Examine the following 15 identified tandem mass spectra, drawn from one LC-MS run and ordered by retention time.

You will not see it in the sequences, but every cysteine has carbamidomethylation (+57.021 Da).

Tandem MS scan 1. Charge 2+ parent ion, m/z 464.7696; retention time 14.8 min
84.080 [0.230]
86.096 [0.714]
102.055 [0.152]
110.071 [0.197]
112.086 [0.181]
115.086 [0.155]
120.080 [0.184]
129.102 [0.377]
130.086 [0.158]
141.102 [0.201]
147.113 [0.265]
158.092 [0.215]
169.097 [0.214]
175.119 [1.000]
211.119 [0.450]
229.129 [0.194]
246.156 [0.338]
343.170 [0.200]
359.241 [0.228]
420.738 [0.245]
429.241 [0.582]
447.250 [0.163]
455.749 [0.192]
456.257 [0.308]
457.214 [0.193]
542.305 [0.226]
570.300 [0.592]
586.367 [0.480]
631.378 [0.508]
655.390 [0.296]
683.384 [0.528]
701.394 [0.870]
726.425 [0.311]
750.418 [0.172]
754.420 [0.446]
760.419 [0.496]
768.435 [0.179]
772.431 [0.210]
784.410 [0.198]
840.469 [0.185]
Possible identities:
  ARDNLIAR (prob. 0.99)
PTMs: none; Organism: Toxoplasma gondii; Measured neutral mass: 927.525 Da
Ion assignments: 175.119 (y1); 246.156 (y2); 359.241 (y3); 586.367 (y5); 701.394 (y6); 343.170 (b3); 457.214 (b4); 570.300 (b5); 683.384 (b6); 754.420 (b7); 158.092 (y1-NH3); 229.129 (y2-NH3); 840.469 (y7-NH3); 420.738 (y7-NH3^2); 211.119 (b2-NH3); 542.305 (a5); 655.390 (a6); 726.425 (a7); 456.257 (precursor-NH3^2); 86.096 (immonium L/I); 112.086 (immonium R-NH3)

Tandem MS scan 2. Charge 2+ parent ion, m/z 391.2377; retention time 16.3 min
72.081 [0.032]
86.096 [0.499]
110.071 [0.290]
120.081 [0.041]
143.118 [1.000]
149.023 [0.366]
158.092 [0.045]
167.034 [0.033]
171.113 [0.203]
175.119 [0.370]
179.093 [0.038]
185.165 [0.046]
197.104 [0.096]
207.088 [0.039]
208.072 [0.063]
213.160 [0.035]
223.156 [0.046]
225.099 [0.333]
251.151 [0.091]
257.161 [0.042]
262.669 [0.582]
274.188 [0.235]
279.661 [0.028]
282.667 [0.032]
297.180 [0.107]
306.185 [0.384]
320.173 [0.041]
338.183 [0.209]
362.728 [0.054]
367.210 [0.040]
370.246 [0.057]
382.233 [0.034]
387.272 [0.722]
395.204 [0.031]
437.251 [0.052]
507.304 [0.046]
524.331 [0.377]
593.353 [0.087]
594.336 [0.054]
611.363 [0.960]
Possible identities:
  GLSHLVR (prob. 0.99)
PTMs: none; Organism: Toxoplasma gondii; Measured neutral mass: 780.461 Da
Ion assignments: 175.119 (y1); 274.188 (y2); 387.272 (y3); 524.331 (y4); 262.669 (y4^2); 611.363 (y5); 306.185 (y5^2); 362.728 (y6^2); 171.113 (b2); 395.204 (b4); 158.092 (y1-NH3); 257.161 (y2-NH3); 370.246 (y3-NH3); 507.304 (y4-NH3); 593.353 (y5-H2O); 594.336 (y5-NH3); 297.180 (y5-H2O^2); 143.118 (a2); 367.210 (a4); 382.233 (precursor-H2O^2); 185.165 (LV-CO internal); 197.104 (SH-CO internal); 207.088 (SH-H2O internal); 213.160 (LV internal); 223.156 (HL-CO internal); 225.099 (SH internal); 251.151 (HL internal); 320.173 (LSH-H2O internal); 338.183 (LSH internal); 437.251 (SHLV internal); 72.081 (immonium V); 86.096 (immonium L/I); 110.071 (immonium H)

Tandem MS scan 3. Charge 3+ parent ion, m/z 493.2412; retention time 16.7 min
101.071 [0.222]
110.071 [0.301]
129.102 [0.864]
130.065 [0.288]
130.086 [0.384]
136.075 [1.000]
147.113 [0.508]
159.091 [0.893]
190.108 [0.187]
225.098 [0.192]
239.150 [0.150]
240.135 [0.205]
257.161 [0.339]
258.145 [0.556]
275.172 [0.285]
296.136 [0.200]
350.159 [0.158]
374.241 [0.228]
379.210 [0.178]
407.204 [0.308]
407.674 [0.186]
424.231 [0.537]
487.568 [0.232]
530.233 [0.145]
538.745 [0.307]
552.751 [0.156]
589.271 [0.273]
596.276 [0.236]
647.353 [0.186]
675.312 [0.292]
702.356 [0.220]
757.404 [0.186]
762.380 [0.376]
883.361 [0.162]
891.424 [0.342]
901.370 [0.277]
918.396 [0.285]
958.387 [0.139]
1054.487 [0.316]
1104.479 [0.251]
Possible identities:
  KASHYEDSWVQK (prob. 0.99)
PTMs: none; Organism: Toxoplasma gondii; Measured neutral mass: 1476.702 Da
Ion assignments: 147.113 (y1); 275.172 (y2); 374.241 (y3); 647.353 (y5); 762.380 (y6); 891.424 (y7); 1054.487 (y8); 596.276 (y9^2); 675.312 (y11^2); 424.231 (b4); 918.396 (b8); 1104.479 (b9); 129.102 (y1-H2O); 130.086 (y1-NH3); 257.161 (y2-H2O); 258.145 (y2-NH3); 407.204 (b4-NH3); 350.159 (b6-NH3^2); 407.674 (b7-NH3^2); 901.370 (b8-NH3); 487.568 (precursor-NH3^3); 225.098 (SH internal); 296.136 (ASH internal); 101.071 (immonium Q); 110.071 (immonium H); 136.075 (immonium Y); 159.091 (immonium W)

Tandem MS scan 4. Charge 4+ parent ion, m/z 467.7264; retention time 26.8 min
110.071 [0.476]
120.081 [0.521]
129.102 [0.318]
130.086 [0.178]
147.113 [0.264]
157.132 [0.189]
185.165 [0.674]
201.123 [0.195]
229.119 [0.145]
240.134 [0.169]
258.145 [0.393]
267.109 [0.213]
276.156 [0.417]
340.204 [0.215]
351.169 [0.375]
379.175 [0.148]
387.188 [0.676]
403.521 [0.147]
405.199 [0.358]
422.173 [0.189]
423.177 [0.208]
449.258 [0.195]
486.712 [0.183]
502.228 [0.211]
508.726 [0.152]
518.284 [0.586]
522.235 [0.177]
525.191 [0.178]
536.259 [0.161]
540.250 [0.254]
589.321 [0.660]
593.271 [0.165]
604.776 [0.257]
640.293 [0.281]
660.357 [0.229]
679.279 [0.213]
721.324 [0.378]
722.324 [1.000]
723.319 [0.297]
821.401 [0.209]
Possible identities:
  HEEEHKAAFEAALEEK (prob. 0.99)
PTMs: none; Organism: Toxoplasma gondii; Measured neutral mass: 1866.876 Da
Ion assignments: 147.113 (y1); 276.156 (y2); 405.199 (y3); 518.284 (y4); 589.321 (y5); 660.357 (y6); 267.109 (b2); 525.191 (b4); 540.250 (b9^2); 604.776 (b10^2); 403.521 (b10^3); 640.293 (b11^2); 129.102 (y1-H2O); 130.086 (y1-NH3); 258.145 (y2-H2O); 387.188 (y3-H2O); 110.071 (immonium H); 120.081 (immonium F)

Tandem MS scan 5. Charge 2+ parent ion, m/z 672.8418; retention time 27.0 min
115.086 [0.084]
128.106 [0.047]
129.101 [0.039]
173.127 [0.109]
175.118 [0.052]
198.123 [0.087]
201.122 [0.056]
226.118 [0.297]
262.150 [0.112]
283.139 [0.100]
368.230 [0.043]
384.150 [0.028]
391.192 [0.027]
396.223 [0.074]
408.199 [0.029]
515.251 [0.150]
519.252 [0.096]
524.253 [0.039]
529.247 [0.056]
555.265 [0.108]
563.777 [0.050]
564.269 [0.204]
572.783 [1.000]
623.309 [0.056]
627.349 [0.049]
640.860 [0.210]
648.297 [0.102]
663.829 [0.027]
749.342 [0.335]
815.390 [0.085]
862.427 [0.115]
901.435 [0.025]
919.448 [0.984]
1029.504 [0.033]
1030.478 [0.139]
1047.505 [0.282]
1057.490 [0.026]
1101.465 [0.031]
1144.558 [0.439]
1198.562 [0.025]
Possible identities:
  VTPQGLTEQESR (prob. 0.99)
PTMs: none; Organism: Toxoplasma gondii; Measured neutral mass: 1343.669 Da
Ion assignments: 175.118 (y1); 262.150 (y2); 391.192 (y3); 519.252 (y4); 648.297 (y5); 749.342 (y6); 862.427 (y7); 919.448 (y8); 1047.505 (y9); 524.253 (y9^2); 1144.558 (y10); 572.783 (y10^2); 623.309 (y11^2); 201.122 (b2); 901.435 (y8-H2O); 1029.504 (y9-H2O); 1030.478 (y9-NH3); 515.251 (y9-H2O^2); 563.777 (y10-H2O^2); 564.269 (y10-NH3^2); 173.127 (a2); 663.829 (precursor-H2O^2); 198.123 (PQ-CO internal); 226.118 (PQ internal); 283.139 (PQG internal); 396.223 (PQGL internal)

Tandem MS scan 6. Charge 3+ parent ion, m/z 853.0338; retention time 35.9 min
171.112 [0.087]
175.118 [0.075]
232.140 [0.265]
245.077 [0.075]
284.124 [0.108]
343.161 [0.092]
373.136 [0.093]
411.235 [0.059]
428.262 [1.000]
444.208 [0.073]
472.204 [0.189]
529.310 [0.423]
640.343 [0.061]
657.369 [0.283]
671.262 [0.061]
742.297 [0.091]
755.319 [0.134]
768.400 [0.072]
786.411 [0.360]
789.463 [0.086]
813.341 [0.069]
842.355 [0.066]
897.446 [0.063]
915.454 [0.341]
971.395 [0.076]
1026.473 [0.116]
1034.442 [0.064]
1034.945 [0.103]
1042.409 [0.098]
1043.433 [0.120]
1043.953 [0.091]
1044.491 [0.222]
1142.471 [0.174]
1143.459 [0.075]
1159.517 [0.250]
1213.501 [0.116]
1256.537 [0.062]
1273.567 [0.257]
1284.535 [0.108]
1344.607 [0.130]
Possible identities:
  VAGDEPGESEGGGAANDEEEQTPVGR (prob. 0.99)
PTMs: none; Organism: Toxoplasma gondii; Measured neutral mass: 2556.080 Da
Ion assignments: 175.118 (y1); 232.140 (y2); 428.262 (y4); 529.310 (y5); 657.369 (y6); 786.411 (y7); 915.454 (y8); 1044.491 (y9); 1159.517 (y10); 1273.567 (y11); 1344.607 (y12); 171.112 (b2); 343.161 (b4); 472.204 (b5); 755.319 (b8); 842.355 (b9); 971.395 (b10); 1142.471 (b13); 1213.501 (b14); 1284.535 (b15); 411.235 (y4-NH3); 640.343 (y6-NH3); 768.400 (y7-H2O); 897.446 (y8-H2O); 1026.473 (y9-H2O); 1256.537 (y11-NH3); 1034.442 (y21-H2O^2); 1034.945 (y21-NH3^2); 444.208 (a5); 245.077 (DE internal); 284.124 (EPG internal); 373.136 (AGDE internal)

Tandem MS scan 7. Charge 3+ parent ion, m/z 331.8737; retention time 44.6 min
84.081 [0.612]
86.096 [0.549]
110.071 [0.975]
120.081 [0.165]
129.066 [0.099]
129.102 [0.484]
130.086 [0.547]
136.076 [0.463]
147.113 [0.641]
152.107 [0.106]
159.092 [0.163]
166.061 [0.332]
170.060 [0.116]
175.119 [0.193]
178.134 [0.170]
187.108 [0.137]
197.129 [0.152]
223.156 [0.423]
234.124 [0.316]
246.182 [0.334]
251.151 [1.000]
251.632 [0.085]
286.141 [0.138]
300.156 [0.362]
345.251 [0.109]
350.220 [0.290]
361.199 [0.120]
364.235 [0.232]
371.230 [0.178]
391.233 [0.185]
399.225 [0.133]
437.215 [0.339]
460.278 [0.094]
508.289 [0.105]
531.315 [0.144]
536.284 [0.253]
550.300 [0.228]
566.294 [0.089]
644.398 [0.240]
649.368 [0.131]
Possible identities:
  VLHLADVVK (prob. 0.99)
PTMs: none; Organism: Toxoplasma gondii; Measured neutral mass: 992.599 Da
Ion assignments: 147.113 (y1); 246.182 (y2); 345.251 (y3); 460.278 (y4); 531.315 (y5); 644.398 (y6); 391.233 (y7^2); 350.220 (b3); 649.368 (b6); 129.102 (y1-H2O); 130.086 (y1-NH3); 286.141 (ADV internal); 300.156 (LAD internal); 364.235 (LHL internal); 399.225 (LADV internal); 437.215 (HLAD internal); 84.081 (immonium K-NH3); 86.096 (immonium L/I); 110.071 (immonium H)

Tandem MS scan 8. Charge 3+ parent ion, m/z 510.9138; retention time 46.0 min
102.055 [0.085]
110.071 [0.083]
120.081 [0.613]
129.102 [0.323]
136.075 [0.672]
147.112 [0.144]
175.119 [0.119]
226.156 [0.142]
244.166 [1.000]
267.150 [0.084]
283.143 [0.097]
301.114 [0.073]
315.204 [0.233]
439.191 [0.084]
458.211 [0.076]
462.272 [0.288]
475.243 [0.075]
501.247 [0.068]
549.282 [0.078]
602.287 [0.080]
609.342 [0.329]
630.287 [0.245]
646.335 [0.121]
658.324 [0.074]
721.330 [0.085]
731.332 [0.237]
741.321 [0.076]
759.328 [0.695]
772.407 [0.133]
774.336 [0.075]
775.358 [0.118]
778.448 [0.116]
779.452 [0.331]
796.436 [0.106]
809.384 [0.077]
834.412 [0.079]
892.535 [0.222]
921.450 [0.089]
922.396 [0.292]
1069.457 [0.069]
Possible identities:
  SQREEEYFFAPK (prob. 0.99)
PTMs: none; Organism: Toxoplasma gondii; Measured neutral mass: 1529.720 Da
Ion assignments: 147.112 (y1); 244.166 (y2); 315.204 (y3); 462.272 (y4); 609.342 (y5); 772.407 (y6); 658.324 (y10^2); 501.247 (b4); 630.287 (b5); 759.328 (b6); 922.396 (b7); 1069.457 (b8); 129.102 (y1-H2O); 226.156 (y2-H2O); 741.321 (b6-H2O); 602.287 (a5); 731.332 (a6); 458.211 (YFF internal); 102.055 (immonium E); 120.081 (immonium F); 136.075 (immonium Y)

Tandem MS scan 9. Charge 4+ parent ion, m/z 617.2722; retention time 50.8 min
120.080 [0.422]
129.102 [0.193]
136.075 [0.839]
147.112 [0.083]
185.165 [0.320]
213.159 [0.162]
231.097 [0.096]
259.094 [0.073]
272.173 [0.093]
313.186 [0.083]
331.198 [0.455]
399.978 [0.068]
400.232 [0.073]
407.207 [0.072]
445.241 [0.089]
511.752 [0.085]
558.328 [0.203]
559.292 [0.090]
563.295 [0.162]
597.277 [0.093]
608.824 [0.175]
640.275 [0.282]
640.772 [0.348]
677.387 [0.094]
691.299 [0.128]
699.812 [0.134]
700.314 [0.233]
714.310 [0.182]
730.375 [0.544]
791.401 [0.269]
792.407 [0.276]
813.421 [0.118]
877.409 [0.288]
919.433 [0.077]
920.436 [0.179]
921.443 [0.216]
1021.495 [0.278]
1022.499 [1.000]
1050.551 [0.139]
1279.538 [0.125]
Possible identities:
  KFKEEEEEDDFYM[Oxidation]GDLNPSK (prob. 0.90)
PTMs: oxidation on M13; Organism: Toxoplasma gondii; Measured neutral mass: 2465.060 Da
Ion assignments: 147.112 (y1); 331.198 (y3); 445.241 (y4); 558.328 (y5); 730.375 (y7); 877.409 (y8); 791.401 (b6); 920.436 (b7); 1279.538 (b10); 640.275 (b10^2); 129.102 (y1-H2O); 313.186 (y3-H2O); 231.097 (EE-CO internal); 259.094 (EE internal); 120.080 (immonium F); 136.075 (immonium Y); 640.772 (b10^2 M+1); 792.407 (b6 M+1)

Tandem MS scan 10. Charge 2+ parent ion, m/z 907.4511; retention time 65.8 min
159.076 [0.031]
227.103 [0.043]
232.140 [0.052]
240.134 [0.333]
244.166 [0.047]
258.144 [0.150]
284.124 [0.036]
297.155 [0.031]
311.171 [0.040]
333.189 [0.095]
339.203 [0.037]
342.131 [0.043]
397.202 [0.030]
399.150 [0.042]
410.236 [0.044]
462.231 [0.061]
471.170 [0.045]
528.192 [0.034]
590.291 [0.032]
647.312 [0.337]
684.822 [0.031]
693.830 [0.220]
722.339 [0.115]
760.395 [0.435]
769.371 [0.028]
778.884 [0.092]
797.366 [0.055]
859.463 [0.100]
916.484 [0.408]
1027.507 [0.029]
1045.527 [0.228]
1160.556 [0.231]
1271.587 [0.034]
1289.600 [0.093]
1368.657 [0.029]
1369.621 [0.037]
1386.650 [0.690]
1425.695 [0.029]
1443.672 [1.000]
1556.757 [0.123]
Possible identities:
  ASVLGPEDEGVLGQETGR (prob. 0.99)
PTMs: none; Organism: Toxoplasma gondii; Measured neutral mass: 1812.888 Da
Ion assignments: 232.140 (y2); 333.189 (y3); 462.231 (y4); 590.291 (y5); 647.312 (y6); 760.395 (y7); 859.463 (y8); 916.484 (y9); 1045.527 (y10); 1160.556 (y11); 1289.600 (y12); 1386.650 (y13); 693.830 (y13^2); 1443.672 (y14); 722.339 (y14^2); 1556.757 (y15); 778.884 (y15^2); 159.076 (b2); 258.144 (b3); 769.371 (b8); 1271.587 (y12-H2O); 1369.621 (y13-NH3); 684.822 (y13-H2O^2); 240.134 (b3-H2O); 410.236 (b5-H2O); 227.103 (PE internal); 284.124 (GPE internal); 342.131 (PED internal); 399.150 (GPED internal); 471.170 (PEDE internal); 528.192 (PEDEG internal)

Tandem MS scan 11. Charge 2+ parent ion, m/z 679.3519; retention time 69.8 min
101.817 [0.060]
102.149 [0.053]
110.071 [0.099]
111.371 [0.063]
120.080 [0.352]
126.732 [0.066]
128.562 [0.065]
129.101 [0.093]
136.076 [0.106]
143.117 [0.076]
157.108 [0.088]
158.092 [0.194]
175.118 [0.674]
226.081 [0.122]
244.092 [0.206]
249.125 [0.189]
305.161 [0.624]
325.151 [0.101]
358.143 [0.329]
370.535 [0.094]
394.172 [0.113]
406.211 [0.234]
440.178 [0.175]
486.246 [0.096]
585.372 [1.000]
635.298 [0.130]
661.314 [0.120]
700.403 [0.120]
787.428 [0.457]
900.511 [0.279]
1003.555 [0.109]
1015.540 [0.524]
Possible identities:
  ENVDLSDPILSR (prob. 0.99)
PTMs: none; Organism: Toxoplasma gondii; Measured neutral mass: 1356.689 Da
Ion assignments: 175.118 (y1); 585.372 (y5); 700.403 (y6); 787.428 (y7); 900.511 (y8); 1015.540 (y9); 244.092 (b2); 157.108 (y1-H2O); 158.092 (y1-NH3); 226.081 (b2-H2O); 325.151 (b3-H2O); 440.178 (b4-H2O)

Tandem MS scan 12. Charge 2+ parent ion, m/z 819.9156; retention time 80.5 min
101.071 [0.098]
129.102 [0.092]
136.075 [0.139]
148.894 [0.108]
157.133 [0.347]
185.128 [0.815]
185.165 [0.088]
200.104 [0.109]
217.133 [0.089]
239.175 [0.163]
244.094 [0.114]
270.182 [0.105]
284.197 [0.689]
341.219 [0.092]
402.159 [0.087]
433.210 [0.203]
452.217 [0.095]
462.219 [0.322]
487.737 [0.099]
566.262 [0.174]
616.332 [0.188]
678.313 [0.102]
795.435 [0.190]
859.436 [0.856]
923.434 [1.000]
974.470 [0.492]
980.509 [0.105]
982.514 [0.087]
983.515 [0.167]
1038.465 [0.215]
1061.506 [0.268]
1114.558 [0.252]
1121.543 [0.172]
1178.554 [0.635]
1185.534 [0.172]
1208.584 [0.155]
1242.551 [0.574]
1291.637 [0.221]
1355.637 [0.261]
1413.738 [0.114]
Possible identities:
  AIVLGFDPM[Oxidation]LNSM[Oxidation]AK (prob. 0.99)
PTMs: oxidation on M9 and oxidation on M13; Organism: Toxoplasma gondii; Measured neutral mass: 1637.817 Da
Ion assignments: 452.217 (y4); 566.262 (y5); 923.434 (y8); 462.219 (y8^2); 1038.465 (y9); 1185.534 (y10); 1242.551 (y11); 1355.637 (y12); 678.313 (y12^2); 185.128 (b2); 284.197 (b3); 129.102 (y1-H2O); 859.436 (y8-CH4SO); 1178.554 (y11-CH4SO); 1291.637 (y12-CH4SO); 795.435 (b8-H2O); 157.133 (a2); 270.182 (VLG internal); 433.210 (LGFD internal)

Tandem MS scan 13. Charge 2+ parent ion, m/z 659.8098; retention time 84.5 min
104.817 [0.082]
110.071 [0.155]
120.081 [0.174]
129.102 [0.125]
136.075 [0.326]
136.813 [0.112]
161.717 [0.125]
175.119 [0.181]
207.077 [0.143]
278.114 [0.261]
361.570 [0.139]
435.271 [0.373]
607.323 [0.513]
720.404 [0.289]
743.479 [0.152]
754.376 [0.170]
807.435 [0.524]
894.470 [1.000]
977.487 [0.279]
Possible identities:
  YNM[Oxidation]SSIGDFLR (prob. 0.99)
PTMs: oxidation on M3; Organism: Toxoplasma gondii; Measured neutral mass: 1317.605 Da
Ion assignments: 175.119 (y1); 435.271 (y3); 607.323 (y5); 720.404 (y6); 807.435 (y7); 894.470 (y8); 278.114 (b2); 120.081 (immonium F); 136.075 (immonium Y)

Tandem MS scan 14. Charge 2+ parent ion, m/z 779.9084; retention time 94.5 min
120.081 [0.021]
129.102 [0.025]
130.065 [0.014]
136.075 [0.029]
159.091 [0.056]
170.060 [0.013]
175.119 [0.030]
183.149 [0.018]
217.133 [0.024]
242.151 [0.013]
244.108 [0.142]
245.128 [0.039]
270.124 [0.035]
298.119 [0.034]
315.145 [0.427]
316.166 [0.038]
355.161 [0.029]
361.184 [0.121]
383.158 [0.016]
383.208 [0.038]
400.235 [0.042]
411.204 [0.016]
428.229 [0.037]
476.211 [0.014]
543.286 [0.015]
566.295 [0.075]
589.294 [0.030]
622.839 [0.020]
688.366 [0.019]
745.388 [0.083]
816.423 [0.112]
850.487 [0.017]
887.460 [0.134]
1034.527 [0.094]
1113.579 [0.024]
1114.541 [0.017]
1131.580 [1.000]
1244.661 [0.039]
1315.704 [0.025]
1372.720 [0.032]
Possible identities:
  WGALPFAAGVIDGER (prob. 0.99)
PTMs: none; Organism: Toxoplasma gondii; Measured neutral mass: 1557.802 Da
Ion assignments: 175.119 (y1); 361.184 (y3); 476.211 (y4); 589.294 (y5); 688.366 (y6); 745.388 (y7); 816.423 (y8); 887.460 (y9); 1034.527 (y10); 1131.580 (y11); 566.295 (y11^2); 1244.661 (y12); 622.839 (y12^2); 1315.704 (y13); 1372.720 (y14); 244.108 (b2); 315.145 (b3); 428.229 (b4); 1113.579 (y11-H2O); 400.235 (a4); 217.133 (PF-CO internal); 242.151 (GAL internal); 245.128 (PF internal); 316.166 (PFA internal); 120.081 (immonium F); 159.091 (immonium W)

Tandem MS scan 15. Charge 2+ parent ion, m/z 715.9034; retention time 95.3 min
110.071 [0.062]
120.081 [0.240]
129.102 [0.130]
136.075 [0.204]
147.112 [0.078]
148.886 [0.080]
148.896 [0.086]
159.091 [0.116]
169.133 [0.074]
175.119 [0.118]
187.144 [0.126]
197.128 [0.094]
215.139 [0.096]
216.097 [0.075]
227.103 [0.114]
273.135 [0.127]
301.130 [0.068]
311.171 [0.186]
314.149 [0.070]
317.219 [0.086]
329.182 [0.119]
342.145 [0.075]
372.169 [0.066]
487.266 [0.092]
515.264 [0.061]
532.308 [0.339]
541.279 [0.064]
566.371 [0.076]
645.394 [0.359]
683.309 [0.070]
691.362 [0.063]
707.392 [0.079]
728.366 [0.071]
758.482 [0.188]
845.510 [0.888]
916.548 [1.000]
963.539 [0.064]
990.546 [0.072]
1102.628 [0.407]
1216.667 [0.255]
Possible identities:
  LTNWASILSQGLK (prob. 0.99)
PTMs: none; Organism: Toxoplasma gondii; Measured neutral mass: 1429.792 Da
Ion assignments: 147.112 (y1); 317.219 (y3); 532.308 (y5); 645.394 (y6); 758.482 (y7); 845.510 (y8); 916.548 (y9); 1102.628 (y10); 1216.667 (y11); 215.139 (b2); 329.182 (b3); 515.264 (b4); 129.102 (y1-H2O); 197.128 (b2-H2O); 311.171 (b3-H2O); 187.144 (a2); 487.266 (a4); 707.392 (precursor-NH3^2); 216.097 (TN internal); 273.135 (NW-CO internal); 301.130 (NW internal); 372.169 (NWA internal); 159.091 (immonium W)

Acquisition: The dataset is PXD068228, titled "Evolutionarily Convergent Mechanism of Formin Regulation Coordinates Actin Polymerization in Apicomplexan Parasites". Taxon: Toxoplasma gondii ME49. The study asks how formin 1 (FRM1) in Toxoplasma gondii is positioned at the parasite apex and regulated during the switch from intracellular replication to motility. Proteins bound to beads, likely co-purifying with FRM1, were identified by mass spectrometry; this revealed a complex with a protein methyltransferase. Bead-bound proteins boiled in reducing buffer, partly separated on 12% Bis-Tris gel, Coomassie-stained, excised, reduced, alkylated, trypsin-digested in gel; 2 h C18 nanoLC on Orbitrap Eclipse, data-dependent HCD MS2. Sample conditions: strain: ME49; extract: in-gel tryptic digest. enzyme=trypsin. Spectra were acquired on Orbitrap Eclipse.